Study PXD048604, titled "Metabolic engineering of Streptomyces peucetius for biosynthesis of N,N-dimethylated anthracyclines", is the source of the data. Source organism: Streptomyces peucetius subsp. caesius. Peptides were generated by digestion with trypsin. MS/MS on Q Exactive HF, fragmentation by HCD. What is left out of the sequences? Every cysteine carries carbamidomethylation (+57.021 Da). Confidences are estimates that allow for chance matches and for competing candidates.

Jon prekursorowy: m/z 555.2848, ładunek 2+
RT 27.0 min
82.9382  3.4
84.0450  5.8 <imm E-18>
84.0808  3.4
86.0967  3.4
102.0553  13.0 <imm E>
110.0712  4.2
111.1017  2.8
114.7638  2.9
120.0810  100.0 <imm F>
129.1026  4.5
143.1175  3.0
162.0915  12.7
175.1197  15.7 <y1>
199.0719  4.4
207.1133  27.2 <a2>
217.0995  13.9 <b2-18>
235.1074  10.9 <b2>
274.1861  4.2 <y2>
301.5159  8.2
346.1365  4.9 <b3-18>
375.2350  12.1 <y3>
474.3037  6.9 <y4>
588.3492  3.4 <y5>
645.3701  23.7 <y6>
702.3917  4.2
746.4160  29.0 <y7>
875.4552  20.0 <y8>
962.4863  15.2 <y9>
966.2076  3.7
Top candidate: FSETGNVTVR 0.99
Elemental formula: C47H76N14O17
Theoretical neutral mass: 1108.5513 Da
Matched intensity: 83%
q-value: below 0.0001
Residues the ladder does not order: none